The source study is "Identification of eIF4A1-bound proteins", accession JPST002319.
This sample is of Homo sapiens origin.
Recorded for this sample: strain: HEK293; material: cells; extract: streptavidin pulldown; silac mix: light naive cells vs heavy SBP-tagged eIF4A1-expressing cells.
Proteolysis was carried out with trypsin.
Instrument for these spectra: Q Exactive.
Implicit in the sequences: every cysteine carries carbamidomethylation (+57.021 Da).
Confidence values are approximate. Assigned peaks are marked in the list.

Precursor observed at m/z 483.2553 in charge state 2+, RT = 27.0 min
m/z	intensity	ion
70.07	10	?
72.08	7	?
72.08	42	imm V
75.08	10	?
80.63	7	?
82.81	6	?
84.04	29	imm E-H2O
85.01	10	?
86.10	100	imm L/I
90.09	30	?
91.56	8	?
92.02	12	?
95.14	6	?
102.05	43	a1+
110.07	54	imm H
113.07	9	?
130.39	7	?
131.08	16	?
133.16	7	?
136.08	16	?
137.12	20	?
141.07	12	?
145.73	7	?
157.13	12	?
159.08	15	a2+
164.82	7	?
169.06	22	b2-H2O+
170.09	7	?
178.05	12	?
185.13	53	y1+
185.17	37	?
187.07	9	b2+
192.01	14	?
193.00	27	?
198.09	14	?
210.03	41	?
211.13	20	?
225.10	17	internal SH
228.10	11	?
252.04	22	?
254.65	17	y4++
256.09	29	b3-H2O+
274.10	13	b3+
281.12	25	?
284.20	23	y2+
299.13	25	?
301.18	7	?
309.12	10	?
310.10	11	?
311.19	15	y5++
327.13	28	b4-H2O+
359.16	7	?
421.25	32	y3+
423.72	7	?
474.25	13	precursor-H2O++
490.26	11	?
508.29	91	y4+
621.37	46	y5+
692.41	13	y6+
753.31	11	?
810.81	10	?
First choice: EGSALSHVR[Label:13C(6)15N(4)] 99%
Chemical formula: C33[13C]6H66N10[15N]4O14
Theoretical neutral mass: 964.4966 Da
Precursor mass error: -0.5 ppm
Matched intensity: 56%
Bonds covered: 7 of 8
Protein match: Protein LSM12 (LSM12, Q3MHD2)